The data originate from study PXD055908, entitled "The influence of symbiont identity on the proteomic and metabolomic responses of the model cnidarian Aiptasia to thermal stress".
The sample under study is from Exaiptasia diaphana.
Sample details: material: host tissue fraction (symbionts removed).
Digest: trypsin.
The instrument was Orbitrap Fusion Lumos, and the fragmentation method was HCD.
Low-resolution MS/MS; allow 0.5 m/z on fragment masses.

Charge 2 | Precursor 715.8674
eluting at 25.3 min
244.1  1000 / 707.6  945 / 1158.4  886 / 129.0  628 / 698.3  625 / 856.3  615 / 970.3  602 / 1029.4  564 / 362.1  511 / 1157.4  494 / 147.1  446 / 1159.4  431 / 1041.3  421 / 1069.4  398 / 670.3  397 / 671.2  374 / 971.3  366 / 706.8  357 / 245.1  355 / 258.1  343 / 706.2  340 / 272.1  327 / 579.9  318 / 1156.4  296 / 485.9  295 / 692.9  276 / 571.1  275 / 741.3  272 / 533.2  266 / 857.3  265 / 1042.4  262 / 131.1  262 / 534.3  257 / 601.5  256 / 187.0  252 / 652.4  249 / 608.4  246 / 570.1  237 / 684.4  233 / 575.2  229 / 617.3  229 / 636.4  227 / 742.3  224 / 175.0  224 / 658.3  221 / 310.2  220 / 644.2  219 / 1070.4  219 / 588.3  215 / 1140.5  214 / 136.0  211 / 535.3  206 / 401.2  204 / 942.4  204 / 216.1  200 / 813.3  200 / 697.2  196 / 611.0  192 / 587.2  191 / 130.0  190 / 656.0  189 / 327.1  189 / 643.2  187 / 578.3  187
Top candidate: [+57.0215]-LRDEVADNVSQK
Match confidence: very low
Also possible: LRDE[+57.0215]VADNVSQK [very low]; LRD[+57.0215]EVADNVSQK [very low]
Neutral mass: 1429.720 Da
Interpreted peaks, taking the likeliest candidate: 147.1 -> y1 | 362.1 -> y3 | 575.2 -> y5 | 327.1 -> b2 | 571.1 -> b4 | 670.3 -> b5 | 741.3 -> b6 | 856.3 -> b7 | 970.3 -> b8 | 1069.4 -> b9 | 1156.4 -> b10 | 129.0 -> y1-18 | 258.1 -> y2-17 | 310.2 -> b2-17 | 942.4 -> a8 | 706.8 -> precursor-18(2+) | 707.6 -> precursor-17(2+) | 857.3 -> b7 13C | 971.3 -> b8 13C | 1070.4 -> b9 13C